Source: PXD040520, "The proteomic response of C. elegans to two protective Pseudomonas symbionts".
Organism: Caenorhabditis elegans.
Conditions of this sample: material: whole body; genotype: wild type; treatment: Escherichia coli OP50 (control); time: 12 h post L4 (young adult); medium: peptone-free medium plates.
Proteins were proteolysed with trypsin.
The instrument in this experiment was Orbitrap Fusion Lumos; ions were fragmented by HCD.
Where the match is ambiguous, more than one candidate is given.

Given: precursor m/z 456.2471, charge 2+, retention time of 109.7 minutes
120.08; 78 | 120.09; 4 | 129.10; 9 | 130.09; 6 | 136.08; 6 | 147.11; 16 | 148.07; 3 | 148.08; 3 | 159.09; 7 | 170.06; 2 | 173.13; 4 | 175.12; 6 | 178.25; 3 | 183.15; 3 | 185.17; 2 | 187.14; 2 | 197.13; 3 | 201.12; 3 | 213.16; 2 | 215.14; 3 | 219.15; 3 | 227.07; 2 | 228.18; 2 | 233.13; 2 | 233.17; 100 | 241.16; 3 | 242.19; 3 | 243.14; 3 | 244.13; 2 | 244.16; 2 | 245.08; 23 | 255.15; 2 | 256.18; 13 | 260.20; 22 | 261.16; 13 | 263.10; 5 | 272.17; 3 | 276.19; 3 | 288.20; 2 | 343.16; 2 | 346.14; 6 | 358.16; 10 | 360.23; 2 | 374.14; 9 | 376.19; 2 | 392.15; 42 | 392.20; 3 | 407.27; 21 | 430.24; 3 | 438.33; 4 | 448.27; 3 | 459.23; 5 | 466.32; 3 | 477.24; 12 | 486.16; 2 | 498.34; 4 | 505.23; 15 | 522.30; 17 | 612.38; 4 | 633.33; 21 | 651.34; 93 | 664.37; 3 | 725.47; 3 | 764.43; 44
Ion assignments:
233.17 a2
651.34 y5
120.08 imm F
764.43 y6
392.15 int(EDF)
245.08 int(ED)
260.20 y2
633.33 y5-H2O
407.27 y3
522.30 y4
147.11 y1
505.23 b4
261.16 b2
477.24 a4
358.16 int(IED)
374.14 int(EDF-H2O)
129.10 y1-H2O
130.09 y1-NH3
263.10 int(DF)
243.14 int(IE)
215.14 int(IE-CO)
242.19 y2-H2O
227.07 int(ED-H2O)
376.19 int(DFI)
Rank 1: FIEDFIK (0.99)
Monoisotopic mass: 910.4800 Da
Precursor error: -0.4 ppm
Explained intensity: 81%
Backbone bonds with an ion: 6 of 6
Neutral mass: 910.480 Da
Residues the ladder does not order: none